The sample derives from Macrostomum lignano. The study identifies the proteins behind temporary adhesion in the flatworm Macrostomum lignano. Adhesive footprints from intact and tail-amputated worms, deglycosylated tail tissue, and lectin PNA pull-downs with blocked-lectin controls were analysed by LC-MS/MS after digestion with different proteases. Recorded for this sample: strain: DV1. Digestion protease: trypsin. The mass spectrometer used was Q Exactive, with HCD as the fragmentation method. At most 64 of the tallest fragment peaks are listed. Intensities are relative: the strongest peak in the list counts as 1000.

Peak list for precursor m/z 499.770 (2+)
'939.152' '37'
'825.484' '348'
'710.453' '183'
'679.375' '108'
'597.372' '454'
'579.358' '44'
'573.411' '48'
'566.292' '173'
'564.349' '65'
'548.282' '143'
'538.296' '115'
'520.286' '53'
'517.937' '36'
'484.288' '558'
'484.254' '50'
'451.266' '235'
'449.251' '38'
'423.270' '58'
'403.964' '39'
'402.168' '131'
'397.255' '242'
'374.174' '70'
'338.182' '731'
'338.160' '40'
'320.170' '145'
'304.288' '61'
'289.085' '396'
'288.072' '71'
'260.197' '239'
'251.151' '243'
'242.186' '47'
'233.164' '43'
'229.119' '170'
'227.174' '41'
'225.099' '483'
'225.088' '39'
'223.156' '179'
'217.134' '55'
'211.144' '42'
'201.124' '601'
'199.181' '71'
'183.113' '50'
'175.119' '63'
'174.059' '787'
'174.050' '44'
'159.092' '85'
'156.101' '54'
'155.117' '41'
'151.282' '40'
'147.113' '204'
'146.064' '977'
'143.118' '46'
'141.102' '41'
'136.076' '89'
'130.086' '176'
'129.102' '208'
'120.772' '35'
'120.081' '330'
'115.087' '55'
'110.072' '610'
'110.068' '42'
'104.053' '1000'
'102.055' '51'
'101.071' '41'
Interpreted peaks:
y1 +K: 147.113
y2 +I: 260.197
y3 +H: 397.255
y4 +S: 484.288
y5 +L: 597.372
y6 +L: 710.453
y7 +D: 825.484
b1 +[Acetyl]-M: 174.059
b2 +D: 289.085
b3 +L: 402.168
y1-H2O: 129.102
y1-NH3: 130.086
y2-H2O: 242.186
y5-H2O: 579.358
a1: 146.064
a3: 374.174
int LS-H2O: 183.113
int LL-CO: 199.181
int LS: 201.124
int HI-CO: 223.156
int SH: 225.099
int LL: 227.174
int DL: 229.119
int HI: 251.151
int LSH-H2O: 320.170
int LSH: 338.182
int LLSH: 451.266
imm M: 104.053
imm H: 110.072
Proposed sequence: [Acetyl]-MDLLSHIK [99%]
PTMs: acetylation on the N-terminus; Monoisotopic mass: 997.5267 Da; Explained intensity: 80%; Cleavages seen: 7 of 7; Protein: PDZ domain-containing protein (BOX15_Mlig031639g1, A0A267EWY5); Organism: Macrostomum lignano; Precursor neutral mass: 997.525 Da